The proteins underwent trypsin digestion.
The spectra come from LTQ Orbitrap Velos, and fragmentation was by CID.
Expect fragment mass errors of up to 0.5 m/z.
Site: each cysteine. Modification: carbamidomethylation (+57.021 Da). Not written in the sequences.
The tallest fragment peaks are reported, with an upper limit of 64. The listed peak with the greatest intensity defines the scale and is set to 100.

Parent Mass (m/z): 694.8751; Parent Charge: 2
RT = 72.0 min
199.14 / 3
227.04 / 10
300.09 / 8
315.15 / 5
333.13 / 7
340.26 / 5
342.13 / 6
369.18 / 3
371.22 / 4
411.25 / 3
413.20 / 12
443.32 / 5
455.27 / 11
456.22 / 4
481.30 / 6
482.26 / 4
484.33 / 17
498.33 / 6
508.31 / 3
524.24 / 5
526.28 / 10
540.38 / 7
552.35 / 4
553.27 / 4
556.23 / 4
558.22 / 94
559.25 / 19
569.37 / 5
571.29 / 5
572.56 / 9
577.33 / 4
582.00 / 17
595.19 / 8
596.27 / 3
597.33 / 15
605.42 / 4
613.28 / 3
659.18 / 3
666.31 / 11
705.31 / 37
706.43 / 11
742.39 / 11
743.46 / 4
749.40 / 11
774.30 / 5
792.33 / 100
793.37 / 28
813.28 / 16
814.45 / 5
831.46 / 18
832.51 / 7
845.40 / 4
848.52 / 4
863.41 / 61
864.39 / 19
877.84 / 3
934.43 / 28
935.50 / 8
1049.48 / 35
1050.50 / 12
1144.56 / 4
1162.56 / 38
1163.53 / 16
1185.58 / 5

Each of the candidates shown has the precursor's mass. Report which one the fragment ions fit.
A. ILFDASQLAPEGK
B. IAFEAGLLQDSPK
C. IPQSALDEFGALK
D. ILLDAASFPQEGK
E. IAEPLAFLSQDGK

D: ILLDAASFPQEGK.

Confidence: 99%
Fragment assignments: 199.14: a2, 227.04: b2, 315.15: y3-H2O, 333.13: y3, 340.26: b3, 455.27: b4, 456.22: b4 isotope, 498.33: a5, 508.31: b5-H2O, 526.28: b5, 558.22: y5, 559.25: y5 isotope, 569.37: a6, 582.00: y11²⁺, 597.33: b6, 666.31: b7-H2O, 705.31: y6, 706.43: y6 isotope, 774.30: y7-H2O, 792.33: y7, 793.37: y7 isotope, 831.46: b8, 832.51: b8 isotope, 845.40: y8-H2O, 863.41: y8, 864.39: y8 isotope, 934.43: y9, 935.50: y9 isotope, 1049.48: y10, 1050.50: y10 isotope, 1144.56: y11-H2O, 1162.56: y11, 1163.53: y11 isotope, 1185.58: b11